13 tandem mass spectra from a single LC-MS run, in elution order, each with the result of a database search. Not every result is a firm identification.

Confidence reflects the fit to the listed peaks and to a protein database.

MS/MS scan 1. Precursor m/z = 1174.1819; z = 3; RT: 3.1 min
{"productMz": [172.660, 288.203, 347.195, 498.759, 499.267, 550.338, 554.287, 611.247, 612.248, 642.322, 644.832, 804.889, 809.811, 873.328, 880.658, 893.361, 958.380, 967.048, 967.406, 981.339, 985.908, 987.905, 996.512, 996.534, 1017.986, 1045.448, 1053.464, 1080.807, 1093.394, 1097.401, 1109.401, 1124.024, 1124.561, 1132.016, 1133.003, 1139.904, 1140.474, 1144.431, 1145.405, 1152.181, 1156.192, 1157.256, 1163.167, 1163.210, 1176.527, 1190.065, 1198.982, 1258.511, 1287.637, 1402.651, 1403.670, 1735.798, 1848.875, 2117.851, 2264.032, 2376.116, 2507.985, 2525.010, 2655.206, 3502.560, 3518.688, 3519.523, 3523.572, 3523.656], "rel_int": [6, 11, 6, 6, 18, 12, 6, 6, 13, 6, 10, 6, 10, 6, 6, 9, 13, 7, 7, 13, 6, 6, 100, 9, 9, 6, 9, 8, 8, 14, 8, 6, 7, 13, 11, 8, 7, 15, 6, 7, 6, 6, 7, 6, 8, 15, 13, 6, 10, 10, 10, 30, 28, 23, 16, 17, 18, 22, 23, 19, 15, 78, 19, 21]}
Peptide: ESFSN[+0.9840]DWDYIDNGQIEGFDYQPGYEYVLR [40%]; else ESFSNDWDYIDNGQIEGFDYQPGYEYVLR isolated at M+1 [30%]; else ESFSNDWDYIDN[+0.9840]GQIEGFDYQPGYEYVLR [15%]; else another sequence or form [15%]
Observed mass: 3519.524 Da
Annotated peaks for the leading candidate: y2 288.203, y4 550.338, y8 996.512, y8++ 498.759, y9 1124.561, y10 1287.637, y11 1402.651, y14 1735.798, y15 1848.875, y19++ 1132.016, y20 2376.116, b9 1145.405, b21 2525.010, b21-NH3 2507.985

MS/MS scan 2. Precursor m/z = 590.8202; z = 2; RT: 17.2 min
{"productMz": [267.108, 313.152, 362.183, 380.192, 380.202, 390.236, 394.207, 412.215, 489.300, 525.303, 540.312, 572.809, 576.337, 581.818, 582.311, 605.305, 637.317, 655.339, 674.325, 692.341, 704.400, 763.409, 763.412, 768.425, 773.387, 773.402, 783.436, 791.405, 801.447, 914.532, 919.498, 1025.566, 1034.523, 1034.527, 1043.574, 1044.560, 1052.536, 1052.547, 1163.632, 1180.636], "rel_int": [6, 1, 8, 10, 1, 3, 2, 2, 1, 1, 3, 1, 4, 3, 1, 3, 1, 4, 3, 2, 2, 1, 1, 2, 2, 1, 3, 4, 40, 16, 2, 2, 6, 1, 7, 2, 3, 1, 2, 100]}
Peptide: HQ[+0.9840]IPQSVKDK [99%]
Mass error: +0.9 ppm | Observed mass: 1179.626 Da
Annotated peaks: y3 390.236, y4 489.300, y5 576.337, y6 704.400, y7 801.447, y8 914.532, y9 1043.574, b2 267.108, b3 380.192, b5 605.305, b6 692.341, b7 791.405, b8 919.498, b9 1034.527, y7-H2O 783.436, y9-H2O 1025.566, b3-H2O 362.183, b6-H2O 674.325, b7-H2O 773.387, a7 763.412, prec-H2O++ 581.818, prec-NH3++ 582.311, prec 1180.636, internal-PQS 313.152, internal-PQSVK 540.312, internal-PQSVKD 655.339

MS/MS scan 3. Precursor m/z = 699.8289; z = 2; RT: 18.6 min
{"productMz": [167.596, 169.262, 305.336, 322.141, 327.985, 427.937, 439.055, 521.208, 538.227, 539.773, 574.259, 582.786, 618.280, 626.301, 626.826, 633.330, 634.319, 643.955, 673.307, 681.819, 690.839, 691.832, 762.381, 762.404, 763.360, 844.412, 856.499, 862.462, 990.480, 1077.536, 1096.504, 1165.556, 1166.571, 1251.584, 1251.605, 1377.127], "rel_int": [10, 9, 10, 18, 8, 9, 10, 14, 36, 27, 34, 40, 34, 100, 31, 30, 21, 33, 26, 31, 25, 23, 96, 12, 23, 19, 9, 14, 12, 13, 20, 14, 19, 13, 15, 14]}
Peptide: FSSSEVQ[+0.9840]NSKER [60%]; else FSSSEVQN[+0.9840]SKER [30%]
Observed mass: 1397.643 Da
Annotated peaks for the leading candidate: y5 633.330, y6 762.381, y8 990.480, y9 1077.536, y10++ 582.786, y11 1251.584, y11++ 626.301, b3 322.141, b5 538.227, y7-NH3 844.412, y10-NH3++ 574.259, prec-H2O++ 690.839

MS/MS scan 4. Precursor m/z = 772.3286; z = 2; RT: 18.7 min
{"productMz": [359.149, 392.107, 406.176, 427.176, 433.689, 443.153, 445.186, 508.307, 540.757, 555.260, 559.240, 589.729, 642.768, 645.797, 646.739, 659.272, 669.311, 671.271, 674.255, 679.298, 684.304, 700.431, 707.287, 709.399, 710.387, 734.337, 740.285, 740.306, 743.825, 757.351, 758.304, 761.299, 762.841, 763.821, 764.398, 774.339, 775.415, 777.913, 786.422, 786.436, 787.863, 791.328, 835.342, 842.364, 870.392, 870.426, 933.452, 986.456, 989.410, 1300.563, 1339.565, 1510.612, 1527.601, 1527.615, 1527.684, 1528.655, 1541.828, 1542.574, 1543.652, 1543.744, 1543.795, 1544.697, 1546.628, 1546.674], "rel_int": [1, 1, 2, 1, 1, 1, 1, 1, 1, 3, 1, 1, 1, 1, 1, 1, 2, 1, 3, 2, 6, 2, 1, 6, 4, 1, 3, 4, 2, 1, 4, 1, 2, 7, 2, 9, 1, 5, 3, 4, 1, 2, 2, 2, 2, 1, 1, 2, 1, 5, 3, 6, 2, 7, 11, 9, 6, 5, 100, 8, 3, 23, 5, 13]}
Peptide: WGNSNN[+0.9840]SVENHQ[+0.9840]R [35%]; else WGNSNN[+0.9840]SVEN[+0.9840]HQR [20%]; else WGNSN[+0.9840]NSVENHQ[+0.9840]R [5%]; else another sequence or form [40%]
Observed mass: 1542.643 Da
Annotated peaks for the leading candidate: y4 555.260, y5 684.304, y7 870.392, y11 1300.563, y12++ 679.298, b4 445.186, b5 559.240, b6 674.255, b7 761.299, b9 989.410, y12-H2O 1339.565, b4-H2O 427.176, b8-H2O 842.364, prec-NH3++ 763.821

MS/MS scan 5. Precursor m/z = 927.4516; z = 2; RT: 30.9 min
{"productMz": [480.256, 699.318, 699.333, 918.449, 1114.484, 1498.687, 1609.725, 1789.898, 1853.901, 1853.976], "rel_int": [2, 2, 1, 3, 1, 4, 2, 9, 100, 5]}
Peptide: LIETPSVKDEM[+15.9949]N[+0.9840]GTFR [85%]; else another sequence or form [15%]
Mass error: +0.5 ppm | Observed mass: 1852.889 Da
Annotated peaks: y4 480.256, y9 1114.484, y12++ 699.318, y13 1498.687, y14-H2O 1609.725, prec-H2O++ 918.449, prec 1853.901

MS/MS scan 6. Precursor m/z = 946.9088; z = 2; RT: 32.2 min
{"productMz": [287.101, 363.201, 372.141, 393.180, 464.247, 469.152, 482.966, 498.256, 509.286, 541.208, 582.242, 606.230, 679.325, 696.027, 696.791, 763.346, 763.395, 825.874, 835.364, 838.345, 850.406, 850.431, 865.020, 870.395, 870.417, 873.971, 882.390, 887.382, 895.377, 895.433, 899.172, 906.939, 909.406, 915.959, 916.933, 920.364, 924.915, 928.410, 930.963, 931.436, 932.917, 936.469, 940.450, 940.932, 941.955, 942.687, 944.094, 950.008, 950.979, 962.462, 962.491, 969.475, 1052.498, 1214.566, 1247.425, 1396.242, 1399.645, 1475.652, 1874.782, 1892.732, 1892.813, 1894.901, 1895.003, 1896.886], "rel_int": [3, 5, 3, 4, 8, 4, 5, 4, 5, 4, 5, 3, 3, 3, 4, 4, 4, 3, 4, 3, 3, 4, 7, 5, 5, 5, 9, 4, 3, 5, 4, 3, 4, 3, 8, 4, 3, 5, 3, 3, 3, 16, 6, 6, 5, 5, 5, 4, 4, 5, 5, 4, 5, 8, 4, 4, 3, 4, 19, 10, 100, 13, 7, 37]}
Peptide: MGGGNN[+0.9840]FYNSDGTLTSTR [30%]; else MGGGN[+0.9840]NFYNSDGTLTSTR [25%]; else another sequence or form [45%]
Observed mass: 1891.803 Da
Annotated peaks for the leading candidate: y3 363.201, y4 464.247, y8 850.431, y11 1214.566, prec 1892.813

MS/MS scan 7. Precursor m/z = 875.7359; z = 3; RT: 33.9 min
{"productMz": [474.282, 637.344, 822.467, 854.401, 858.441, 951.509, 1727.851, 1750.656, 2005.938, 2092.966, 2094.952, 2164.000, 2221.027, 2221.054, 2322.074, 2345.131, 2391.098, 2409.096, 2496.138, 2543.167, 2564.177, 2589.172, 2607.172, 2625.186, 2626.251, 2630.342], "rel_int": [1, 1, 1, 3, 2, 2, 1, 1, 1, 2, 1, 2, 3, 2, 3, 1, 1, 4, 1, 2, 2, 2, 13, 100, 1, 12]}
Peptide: ESSTGASYN[+0.9840]KM[+15.9949]SLADDEGKYWLR [85%]; else another sequence or form [15%]
Mass error: +6.0 ppm | Observed mass: 2624.186 Da
Annotated peaks: y3 474.282, y4 637.344, y6 822.467, y7 951.509, y14 1727.851, y16 2005.938, y17 2092.966, y18 2164.000, y19 2221.027, y20 2322.074, y21 2409.096, y22 2496.138, y21-H2O 2391.098, prec-CH4SO+++ 854.401, prec 2625.186

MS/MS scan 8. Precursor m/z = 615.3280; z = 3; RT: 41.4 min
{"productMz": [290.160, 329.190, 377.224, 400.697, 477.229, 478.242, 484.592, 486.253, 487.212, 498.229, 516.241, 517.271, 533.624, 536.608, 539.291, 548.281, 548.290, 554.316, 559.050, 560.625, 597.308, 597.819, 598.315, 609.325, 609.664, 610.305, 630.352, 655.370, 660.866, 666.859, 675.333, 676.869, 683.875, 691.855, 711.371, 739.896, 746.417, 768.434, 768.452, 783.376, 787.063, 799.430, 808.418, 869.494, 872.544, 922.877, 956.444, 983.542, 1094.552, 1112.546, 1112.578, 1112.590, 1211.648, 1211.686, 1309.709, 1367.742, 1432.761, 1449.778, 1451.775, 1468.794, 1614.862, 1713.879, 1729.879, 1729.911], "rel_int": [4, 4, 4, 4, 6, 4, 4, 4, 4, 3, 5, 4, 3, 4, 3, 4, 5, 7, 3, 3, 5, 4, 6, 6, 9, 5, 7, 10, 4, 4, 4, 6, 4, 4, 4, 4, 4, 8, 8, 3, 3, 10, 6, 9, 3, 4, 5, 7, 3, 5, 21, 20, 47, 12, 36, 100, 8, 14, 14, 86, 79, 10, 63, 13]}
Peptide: LDFTGVVQ[+0.9840]NTITNHKR [98%]
Mass error: +1.8 ppm | Observed mass: 1842.962 Da
Annotated peaks: y4 554.316, y5 655.370, y6 768.452, y7 869.494, y8 983.542, y9 1112.578, y10 1211.648, y12 1367.742, y13 1468.794, y14++ 808.418, y14+++ 539.291, b4 477.229, y9-H2O 1094.552, y9-NH3++ 548.281, y10-NH3++ 597.819, y13-NH3 1451.775, y14-H2O++ 799.430, y15-NH3 1713.879, b5-H2O 516.241, prec-H2O+++ 609.325, prec-H2O+++ iso1 609.664

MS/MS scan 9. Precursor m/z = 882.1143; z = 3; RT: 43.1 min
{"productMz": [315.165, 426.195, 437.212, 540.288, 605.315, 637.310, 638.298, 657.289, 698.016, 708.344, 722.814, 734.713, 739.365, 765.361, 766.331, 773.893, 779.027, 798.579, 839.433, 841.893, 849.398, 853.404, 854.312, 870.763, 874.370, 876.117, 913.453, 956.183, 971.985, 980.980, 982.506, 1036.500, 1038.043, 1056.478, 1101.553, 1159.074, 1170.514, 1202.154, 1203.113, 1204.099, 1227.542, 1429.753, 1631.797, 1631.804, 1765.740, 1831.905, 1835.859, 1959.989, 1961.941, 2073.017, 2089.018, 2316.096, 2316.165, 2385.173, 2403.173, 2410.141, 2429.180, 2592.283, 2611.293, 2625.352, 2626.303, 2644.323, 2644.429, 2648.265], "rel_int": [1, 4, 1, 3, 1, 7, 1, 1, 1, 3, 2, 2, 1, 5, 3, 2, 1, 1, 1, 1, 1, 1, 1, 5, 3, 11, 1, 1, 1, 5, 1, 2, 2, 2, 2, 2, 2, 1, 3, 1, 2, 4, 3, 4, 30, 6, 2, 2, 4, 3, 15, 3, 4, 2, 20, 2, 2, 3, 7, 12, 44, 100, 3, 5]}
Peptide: QISNLQQ[+0.9840]SISDAEQRGENALKDAK [85%]; else QISNLQ[+0.9840]QSISDAEQRGENALKDAK [5%]
Mass error: +4.2 ppm | Observed mass: 2643.321 Da
Annotated peaks for the leading candidate: y13 1429.753, y15 1631.797, y17 1831.905, y18++ 980.980, y19 2089.018, y20++ 1101.553, y21 2316.165, y22 2403.173, y3-H2O 315.165, y18-H2O++ 971.985, y19-NH3++ 1036.500, y22-H2O 2385.173, b4-NH3 426.195, b15-NH3++ 841.893, b22-NH3 2410.141, prec 2644.323

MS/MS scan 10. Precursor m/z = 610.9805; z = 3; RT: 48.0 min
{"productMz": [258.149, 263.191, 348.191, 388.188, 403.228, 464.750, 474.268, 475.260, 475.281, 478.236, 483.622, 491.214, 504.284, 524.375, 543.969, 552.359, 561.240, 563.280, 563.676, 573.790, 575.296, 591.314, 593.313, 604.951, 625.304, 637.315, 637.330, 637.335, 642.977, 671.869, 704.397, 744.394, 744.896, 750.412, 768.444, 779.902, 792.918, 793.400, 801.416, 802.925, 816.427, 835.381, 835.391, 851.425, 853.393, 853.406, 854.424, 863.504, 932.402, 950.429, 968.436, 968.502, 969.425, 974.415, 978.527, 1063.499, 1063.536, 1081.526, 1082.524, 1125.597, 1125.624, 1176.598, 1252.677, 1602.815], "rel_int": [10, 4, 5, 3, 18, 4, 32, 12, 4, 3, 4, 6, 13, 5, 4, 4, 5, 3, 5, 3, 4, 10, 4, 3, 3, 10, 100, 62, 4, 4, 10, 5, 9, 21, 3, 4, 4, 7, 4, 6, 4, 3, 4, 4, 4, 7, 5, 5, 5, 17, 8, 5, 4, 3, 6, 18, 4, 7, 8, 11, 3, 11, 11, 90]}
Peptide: Q[+0.9840]VDFSKFDLIYAGAQK [98%]
Mass error: -0.2 ppm | Observed mass: 1829.920 Da
Annotated peaks: y4 403.228, y5 474.268, y6 637.330, y7 750.412, y8 863.504, y9 978.527, y10 1125.597, y13++ 744.394, y14 1602.815, b4 491.214, b7 853.406, b8 968.436, b9 1081.526, y2-NH3 258.149, y14-H2O++ 792.918, y14-NH3++ 793.400, b7-H2O 835.391, b8-H2O 950.429, b9-H2O 1063.499, b10-H2O 1176.598, internal-IYA 348.191, internal-KFDL 504.284, b9 iso1 1082.524

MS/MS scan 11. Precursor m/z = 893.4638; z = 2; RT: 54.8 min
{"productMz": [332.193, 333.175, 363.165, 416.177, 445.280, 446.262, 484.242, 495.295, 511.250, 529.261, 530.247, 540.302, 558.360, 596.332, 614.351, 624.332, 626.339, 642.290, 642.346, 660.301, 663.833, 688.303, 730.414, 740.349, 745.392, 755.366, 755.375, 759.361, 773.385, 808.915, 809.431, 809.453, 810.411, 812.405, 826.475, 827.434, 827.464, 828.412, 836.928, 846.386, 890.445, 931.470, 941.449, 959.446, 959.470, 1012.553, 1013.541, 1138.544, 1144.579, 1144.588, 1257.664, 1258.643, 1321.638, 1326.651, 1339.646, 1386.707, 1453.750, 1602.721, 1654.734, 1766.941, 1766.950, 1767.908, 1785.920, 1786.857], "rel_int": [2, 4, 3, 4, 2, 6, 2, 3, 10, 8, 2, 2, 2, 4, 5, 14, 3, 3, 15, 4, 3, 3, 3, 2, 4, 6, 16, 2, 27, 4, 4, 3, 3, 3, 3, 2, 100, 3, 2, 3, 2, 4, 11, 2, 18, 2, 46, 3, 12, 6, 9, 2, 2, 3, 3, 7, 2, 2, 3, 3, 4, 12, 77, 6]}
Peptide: LGTGAELMWPGNIIQ[+0.9840]GK [65%]; else LGTGAELMWPGN[+0.9840]IIQGK [30%]
Observed mass: 1784.913 Da
Annotated peaks for the leading candidate: y3 333.175, y4 446.262, y7 730.414, y8 827.464, y9 1013.541, y10 1144.579, y11 1257.664, y12 1386.707, y16++ 836.928, b6 529.261, b7 642.346, b8 773.385, b9 959.470, b14 1453.750, y16-NH3++ 828.412, b6-H2O 511.250, b7-H2O 624.332, b8-H2O 755.375, b9-H2O 941.449, a7 614.351, a8 745.392, a9 931.470, prec 1785.920, internal-PGNII 495.295

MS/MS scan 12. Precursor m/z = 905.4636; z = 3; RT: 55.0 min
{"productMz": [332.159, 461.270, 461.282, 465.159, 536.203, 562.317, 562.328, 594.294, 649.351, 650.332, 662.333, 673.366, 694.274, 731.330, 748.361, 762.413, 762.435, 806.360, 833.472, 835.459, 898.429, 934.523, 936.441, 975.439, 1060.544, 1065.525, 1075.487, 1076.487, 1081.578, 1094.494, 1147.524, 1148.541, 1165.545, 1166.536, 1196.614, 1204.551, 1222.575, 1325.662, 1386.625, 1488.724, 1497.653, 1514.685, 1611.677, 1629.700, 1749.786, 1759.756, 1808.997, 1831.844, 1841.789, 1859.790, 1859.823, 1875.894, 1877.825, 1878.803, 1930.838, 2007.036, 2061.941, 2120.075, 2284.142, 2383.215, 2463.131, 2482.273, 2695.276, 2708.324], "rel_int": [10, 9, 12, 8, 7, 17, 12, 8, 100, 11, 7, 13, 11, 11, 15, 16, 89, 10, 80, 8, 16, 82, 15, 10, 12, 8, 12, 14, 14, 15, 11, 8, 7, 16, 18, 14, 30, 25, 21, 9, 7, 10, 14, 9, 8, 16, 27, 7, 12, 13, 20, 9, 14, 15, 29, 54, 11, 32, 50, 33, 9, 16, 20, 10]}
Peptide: TMVVYNPDITNYIVRFDPN[+0.9840]WKK [80%]; else another sequence or form [20%]
Observed mass: 2713.369 Da
Annotated peaks: y3 461.282, y5 673.366, y16 2007.036, y18 2284.142, y19 2383.215, y20 2482.273, b3 332.159, b5 594.294

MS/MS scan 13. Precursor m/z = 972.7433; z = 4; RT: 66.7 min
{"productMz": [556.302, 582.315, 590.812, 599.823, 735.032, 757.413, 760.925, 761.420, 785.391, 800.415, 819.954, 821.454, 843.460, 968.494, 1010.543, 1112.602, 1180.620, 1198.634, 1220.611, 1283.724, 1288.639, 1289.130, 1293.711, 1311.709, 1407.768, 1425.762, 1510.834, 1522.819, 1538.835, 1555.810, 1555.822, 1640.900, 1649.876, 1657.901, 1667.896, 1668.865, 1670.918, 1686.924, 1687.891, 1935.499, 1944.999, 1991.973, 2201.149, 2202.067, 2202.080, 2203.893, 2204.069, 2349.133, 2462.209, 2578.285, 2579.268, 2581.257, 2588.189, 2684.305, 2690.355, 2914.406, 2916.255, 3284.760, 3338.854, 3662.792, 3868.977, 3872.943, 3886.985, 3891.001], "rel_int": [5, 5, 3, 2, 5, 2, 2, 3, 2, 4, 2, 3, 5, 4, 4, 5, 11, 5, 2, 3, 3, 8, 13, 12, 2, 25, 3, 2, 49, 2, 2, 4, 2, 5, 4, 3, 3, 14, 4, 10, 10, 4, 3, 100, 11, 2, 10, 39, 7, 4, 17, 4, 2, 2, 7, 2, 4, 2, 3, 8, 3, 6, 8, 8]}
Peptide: LINDTKDPITSINLFPNPVIDILHVTNM[+15.9949]TSEDYK isolated at M+1 [30%]; else LINDTKDPITSINLFPNPVIDILHVTN[+0.9840]M[+15.9949]TSEDYK [20%]; else another sequence or form [50%]
Observed mass: 3886.944 Da (M+1 peak)
Annotated peaks for the leading candidate: y19 2202.080, y20 2349.133, y21 2462.209, y22++ 1288.639, b7 800.415, b9 1010.543, b10++ 556.302, b11 1198.634, b11++ 599.823, b12 1311.709, b13 1425.762, b14 1538.835, b15++ 843.460, b11-H2O 1180.620, b11-H2O++ 590.812, b12-H2O 1293.711, b13-H2O 1407.768, b14-H2O++ 760.925, b14-NH3++ 761.420, b15-H2O 1667.896, b15-NH3 1668.865, a12 1283.724, prec 3886.985, y22++ iso1 1289.130

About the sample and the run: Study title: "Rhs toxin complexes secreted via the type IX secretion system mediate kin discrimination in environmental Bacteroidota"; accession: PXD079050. The sample originates from Chryseobacterium nematophagum. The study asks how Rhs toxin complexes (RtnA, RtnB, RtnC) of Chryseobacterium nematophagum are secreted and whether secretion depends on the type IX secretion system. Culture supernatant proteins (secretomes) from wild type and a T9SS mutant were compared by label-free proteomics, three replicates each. Recorded for this sample: material: culture supernatant (secreted proteins); genotype: wild type; time: overnight culture; extract: TCA precipitation. Peptides were produced with trypsin as the protease. These spectra were measured on timsTOF HT.